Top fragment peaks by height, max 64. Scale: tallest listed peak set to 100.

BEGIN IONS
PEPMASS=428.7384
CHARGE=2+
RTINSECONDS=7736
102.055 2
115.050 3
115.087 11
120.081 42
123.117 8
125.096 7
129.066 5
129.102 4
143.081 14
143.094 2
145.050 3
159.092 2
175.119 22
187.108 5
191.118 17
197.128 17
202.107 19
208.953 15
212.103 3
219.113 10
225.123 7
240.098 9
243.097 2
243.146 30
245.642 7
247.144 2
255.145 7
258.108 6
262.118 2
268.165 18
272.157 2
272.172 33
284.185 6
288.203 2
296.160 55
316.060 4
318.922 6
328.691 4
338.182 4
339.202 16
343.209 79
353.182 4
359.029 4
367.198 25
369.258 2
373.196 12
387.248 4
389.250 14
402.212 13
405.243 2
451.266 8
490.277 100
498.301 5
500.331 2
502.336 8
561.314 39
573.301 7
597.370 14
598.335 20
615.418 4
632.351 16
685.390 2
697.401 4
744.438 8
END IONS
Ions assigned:
- internal-AA-CO, 115.09
- Imm-F, 120.08
- internal-AA, 143.08
- y1, 175.12
- internal-AF-CO, 191.12
- a2, 197.13
- internal-AF, 219.11
- b2, 225.12
- y4²⁺, 245.64
- y2-NH3, 255.15
- a3, 268.17
- y2, 272.17
- b3, 296.16
- a4, 339.20
- y3, 343.21
- b4, 367.20
- y4, 490.28
- y5, 561.31
- y6, 632.35
First choice: [Gln->pyro-Glu]-QLAAFAPR
P(correct): 0.99
Other contenders: none
Explained intensity: 65%; Cleavages seen: 6 of 7; Residues the ladder does not order: Q1-L2

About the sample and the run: The sample is from Homo sapiens. Experimental condition: material: cells; strain: 143B.TK- and its rho0 derivative (mixed); method: SILAC labelling, Q Exactive; silac mix: rho0 cells versus parental 143B.TK- cells. Digestion enzyme: trypsin. MS2 fragmentation method: HCD.